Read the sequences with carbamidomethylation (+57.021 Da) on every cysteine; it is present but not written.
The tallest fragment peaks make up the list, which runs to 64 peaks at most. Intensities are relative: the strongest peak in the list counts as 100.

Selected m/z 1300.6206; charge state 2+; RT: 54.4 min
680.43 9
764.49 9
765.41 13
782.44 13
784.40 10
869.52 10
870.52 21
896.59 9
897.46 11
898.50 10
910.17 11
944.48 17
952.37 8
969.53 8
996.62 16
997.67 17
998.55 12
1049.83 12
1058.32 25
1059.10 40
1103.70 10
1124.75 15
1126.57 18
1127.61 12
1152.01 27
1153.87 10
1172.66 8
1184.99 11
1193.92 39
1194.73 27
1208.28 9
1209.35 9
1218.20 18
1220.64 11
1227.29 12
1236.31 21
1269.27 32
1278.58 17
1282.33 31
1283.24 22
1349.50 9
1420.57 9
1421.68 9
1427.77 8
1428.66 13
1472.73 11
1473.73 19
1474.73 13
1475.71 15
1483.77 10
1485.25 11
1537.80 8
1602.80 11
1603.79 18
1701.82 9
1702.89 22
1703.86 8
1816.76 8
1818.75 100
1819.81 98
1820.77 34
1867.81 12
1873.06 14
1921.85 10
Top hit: NAIGEPTVPSTLAEEFTYNPFM[+15.9949]R
Confidence: probable, 90%
Chemical formula: C116H174N28O38S
Monoisotopic mass: 2599.2265 Da
Mass error: +0.1 ppm
Matched intensity: 28%
Protein: Hydroxyacylglutathione hydrolase, mitochondrial (Hagh, O35952)
Position in protein: 253-275
Protein's organism: Rattus norvegicus
Measured neutral mass: 2599.227 Da
Labelled peaks: [(680.43, "y5"), (764.49, "b8-H2O"), (765.41, "b8-NH3"), (782.44, "b8"), (910.17, "y15²⁺"), (944.48, "y7"), (1208.28, "y21²⁺"), (1220.64, "y9"), (1349.50, "y10"), (1420.57, "y11"), (1421.68, "y11 iso1"), (1818.75, "y15"), (1819.81, "y15 iso1")]

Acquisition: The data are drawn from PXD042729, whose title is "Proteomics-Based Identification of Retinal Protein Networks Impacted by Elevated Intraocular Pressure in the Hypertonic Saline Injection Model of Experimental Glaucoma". Taxon: Rattus norvegicus. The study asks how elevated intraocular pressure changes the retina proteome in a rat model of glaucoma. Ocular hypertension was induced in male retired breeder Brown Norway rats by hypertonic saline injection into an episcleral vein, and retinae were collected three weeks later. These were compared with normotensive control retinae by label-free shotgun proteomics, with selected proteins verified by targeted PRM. Recorded for this sample: strain: Brown Norway; material: retina; health: ocular hypertension; treatment: hypertonic saline episcleral vein injection; time: 3 weeks after ocular hypertension. Digestion: trypsin. Instrument used: LTQ Orbitrap Velos. Fragment tolerance: 0.5 m/z.